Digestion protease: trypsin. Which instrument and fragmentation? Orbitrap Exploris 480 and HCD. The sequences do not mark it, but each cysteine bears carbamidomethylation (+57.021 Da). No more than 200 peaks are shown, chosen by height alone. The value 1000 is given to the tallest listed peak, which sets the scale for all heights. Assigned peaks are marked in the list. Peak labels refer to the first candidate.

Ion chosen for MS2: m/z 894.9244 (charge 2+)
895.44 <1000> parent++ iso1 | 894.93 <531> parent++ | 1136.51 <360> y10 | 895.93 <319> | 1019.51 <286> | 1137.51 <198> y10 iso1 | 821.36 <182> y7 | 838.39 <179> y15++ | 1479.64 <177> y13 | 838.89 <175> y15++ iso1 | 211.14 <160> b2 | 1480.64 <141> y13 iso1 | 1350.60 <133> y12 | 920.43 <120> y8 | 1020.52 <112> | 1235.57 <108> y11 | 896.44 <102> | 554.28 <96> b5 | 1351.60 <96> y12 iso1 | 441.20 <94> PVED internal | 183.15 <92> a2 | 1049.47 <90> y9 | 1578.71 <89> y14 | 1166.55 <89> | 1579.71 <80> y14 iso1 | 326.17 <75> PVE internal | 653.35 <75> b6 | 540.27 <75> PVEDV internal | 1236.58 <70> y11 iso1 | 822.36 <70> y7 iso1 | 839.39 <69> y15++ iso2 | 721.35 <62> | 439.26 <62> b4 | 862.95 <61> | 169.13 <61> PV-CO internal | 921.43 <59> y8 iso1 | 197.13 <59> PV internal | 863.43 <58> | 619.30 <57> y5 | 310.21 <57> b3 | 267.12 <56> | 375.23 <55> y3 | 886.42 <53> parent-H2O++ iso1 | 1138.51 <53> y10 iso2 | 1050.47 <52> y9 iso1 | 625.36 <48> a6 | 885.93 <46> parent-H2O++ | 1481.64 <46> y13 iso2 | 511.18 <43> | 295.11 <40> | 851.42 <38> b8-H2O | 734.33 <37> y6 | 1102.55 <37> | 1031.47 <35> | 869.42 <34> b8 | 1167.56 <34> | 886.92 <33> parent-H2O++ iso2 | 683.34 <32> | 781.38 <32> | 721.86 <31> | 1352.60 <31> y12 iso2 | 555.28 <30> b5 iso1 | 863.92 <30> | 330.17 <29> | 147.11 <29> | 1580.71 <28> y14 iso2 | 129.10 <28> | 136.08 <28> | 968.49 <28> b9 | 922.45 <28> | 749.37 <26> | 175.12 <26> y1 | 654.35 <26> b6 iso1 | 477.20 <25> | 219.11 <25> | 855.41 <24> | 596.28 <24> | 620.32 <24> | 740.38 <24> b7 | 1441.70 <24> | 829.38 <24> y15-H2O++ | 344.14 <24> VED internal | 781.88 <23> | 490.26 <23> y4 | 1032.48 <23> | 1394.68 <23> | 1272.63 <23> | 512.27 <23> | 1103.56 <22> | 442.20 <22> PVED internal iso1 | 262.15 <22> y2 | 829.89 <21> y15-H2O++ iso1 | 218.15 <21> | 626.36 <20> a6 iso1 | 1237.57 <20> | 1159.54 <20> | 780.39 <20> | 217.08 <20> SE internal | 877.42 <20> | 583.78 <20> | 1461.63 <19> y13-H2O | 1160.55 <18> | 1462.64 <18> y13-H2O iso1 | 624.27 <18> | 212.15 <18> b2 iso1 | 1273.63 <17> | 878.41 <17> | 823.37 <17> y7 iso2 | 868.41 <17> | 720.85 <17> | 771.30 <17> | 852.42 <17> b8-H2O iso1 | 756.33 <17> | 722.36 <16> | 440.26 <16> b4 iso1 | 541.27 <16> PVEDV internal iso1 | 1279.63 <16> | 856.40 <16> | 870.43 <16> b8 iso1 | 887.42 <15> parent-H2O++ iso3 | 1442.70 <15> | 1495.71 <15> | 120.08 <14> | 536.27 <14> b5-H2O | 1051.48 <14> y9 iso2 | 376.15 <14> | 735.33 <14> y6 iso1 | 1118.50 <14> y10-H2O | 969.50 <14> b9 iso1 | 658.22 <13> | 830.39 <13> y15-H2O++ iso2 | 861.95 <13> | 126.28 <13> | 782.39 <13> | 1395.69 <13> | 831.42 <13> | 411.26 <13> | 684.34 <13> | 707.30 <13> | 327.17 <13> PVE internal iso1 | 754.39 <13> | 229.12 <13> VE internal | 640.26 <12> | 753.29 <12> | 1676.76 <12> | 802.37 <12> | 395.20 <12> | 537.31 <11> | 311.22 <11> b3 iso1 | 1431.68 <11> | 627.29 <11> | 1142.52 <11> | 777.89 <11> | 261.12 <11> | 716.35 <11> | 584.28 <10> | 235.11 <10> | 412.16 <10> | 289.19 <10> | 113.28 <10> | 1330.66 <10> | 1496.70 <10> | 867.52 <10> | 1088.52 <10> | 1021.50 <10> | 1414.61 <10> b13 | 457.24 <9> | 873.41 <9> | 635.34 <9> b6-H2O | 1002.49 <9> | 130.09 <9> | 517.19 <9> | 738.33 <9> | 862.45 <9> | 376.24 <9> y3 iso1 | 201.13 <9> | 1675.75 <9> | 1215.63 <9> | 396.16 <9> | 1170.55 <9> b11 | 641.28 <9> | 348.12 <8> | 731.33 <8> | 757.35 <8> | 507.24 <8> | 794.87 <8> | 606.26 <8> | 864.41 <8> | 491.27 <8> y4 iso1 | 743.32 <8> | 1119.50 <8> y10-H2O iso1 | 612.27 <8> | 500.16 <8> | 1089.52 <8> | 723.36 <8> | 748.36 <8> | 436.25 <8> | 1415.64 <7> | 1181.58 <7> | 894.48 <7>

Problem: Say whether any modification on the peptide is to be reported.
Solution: The answer is no.

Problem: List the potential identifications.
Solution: LPVEDVSEVSDEDLSR, very strong, 99%
Another precursor seems to contribute: YMTDIM[Oxidation]PAANETFAAK, 2+, precursor 895.41. Ions: 147.11 -> y1, 218.15 -> y2, 289.19 -> y3, 295.11 -> b2, 396.16 -> b3, 436.25 -> y4, 511.18 -> b4, 537.31 -> y5, 624.27 -> b5, 771.30 -> b6, 780.39 -> y7, 1019.51 -> y10, 1166.55 -> y11, 1279.63 -> y12, 1495.71 -> y14